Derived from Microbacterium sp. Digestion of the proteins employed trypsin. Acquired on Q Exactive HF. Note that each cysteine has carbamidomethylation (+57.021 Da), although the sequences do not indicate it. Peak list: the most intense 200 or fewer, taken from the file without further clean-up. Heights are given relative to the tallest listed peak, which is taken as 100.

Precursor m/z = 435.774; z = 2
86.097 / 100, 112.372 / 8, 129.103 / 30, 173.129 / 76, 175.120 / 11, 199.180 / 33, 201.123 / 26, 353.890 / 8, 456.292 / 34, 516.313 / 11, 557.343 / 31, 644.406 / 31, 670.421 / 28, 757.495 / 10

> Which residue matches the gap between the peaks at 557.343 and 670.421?
Gap 113.078: leucine or isoleucine (L/I), residue mass 113.084.

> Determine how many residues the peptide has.
It has 8 residues.

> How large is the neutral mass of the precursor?
869.533 Da, from (m/z − 1.00728) × 2.

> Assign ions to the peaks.
86.10 imm L/I | 173.13 a2 | 175.12 y1 | 201.12 b2 | 456.29 y4 | 557.34 y5 | 670.42 y6

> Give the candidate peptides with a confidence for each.
SLITPLAR
Confidence: 99%

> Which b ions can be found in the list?
b2.